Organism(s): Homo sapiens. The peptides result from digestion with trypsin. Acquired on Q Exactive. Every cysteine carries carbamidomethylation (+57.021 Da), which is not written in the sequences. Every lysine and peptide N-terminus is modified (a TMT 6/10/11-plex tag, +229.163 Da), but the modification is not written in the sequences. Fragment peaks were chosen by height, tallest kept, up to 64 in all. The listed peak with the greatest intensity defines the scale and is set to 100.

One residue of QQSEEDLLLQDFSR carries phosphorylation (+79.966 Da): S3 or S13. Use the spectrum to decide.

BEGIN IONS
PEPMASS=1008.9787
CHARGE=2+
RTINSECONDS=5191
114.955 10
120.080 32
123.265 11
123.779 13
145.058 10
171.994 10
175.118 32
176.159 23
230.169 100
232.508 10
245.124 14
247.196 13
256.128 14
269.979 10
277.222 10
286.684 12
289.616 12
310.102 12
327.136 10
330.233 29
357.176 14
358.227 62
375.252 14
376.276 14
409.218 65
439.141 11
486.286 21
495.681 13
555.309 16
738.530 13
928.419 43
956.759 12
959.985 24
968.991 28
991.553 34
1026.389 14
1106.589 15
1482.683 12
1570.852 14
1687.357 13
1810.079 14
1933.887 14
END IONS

The modified residue is S3: QQS(+79.97)EEDLLLQDFSR. Compatible with y3 at 409.218, y8 at 991.553 and y9 at 1106.589: S3. Not compatible: S13.

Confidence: secure, 99%
Peak identities: 120.08 immonium F; 175.12 y1; 230.17 tag ion; 245.12 y2-NH3; 330.23 a1; 357.18 LQD internal; 358.23 b1; 409.22 y3; 486.29 b2; 555.31 b3-H3PO4; 928.42 b6-H3PO4; 959.99 p-H3PO4^2; 991.55 y8; 1026.39 b6; 1106.59 y9